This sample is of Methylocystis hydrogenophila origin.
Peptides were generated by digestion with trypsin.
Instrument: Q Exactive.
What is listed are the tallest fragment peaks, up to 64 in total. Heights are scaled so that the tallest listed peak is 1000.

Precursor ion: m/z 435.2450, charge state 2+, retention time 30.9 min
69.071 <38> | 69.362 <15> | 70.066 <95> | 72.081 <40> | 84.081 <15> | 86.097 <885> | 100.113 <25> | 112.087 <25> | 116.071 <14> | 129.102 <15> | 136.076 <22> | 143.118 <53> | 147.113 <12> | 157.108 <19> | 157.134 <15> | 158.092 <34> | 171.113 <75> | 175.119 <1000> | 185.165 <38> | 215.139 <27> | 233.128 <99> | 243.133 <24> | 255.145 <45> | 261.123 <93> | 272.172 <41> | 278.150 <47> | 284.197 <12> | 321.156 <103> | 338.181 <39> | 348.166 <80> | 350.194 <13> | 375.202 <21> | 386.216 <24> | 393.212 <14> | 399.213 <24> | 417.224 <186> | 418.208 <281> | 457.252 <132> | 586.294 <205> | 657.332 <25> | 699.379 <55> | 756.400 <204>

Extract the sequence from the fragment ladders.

Precursor (2+) at m/z 435.2450: neutral mass 868.475 Da.

The y-ion series, read from the C-terminus, with a start of 19.018 (water plus a proton):
y1 175.119: +156.101 = R
y2 272.172: +97.053 = P
y3 386.216: +114.044 = N
y4 457.252: +71.036 = A
y5 586.294: +129.042 = E
y6 699.379: +113.085 = L/I
y7 756.400: +57.021 = G
Gap from the last y ion to MH+: 113.08 = L/I

b ladder as read from the N-terminus, with a proton (1.007) as the base:
b2 171.113: +170.106 = a gap that could be A + V, or G + L/I
b3 284.197: +113.084 = L/I

IGIEANPR, calculated mass 868.477 Da, is the peptide that was matched. The masses do not tell L from I, so that choice is not read from the ladders.

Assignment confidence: very strong
Fragment assignments:
175.119  y1
86.097  Imm-L/I
586.294  y5
756.400  y7
457.252  y4
70.066  Imm-P
171.113  b2
699.379  y6
143.118  a2
255.145  y2-NH3
272.172  y2
158.092  y1-NH3
215.139  internal-IE-CO
112.087  Imm-R-NH3
243.133  internal-IE
386.216  y3
157.108  y1-H2O
350.194  y6^2
284.197  b3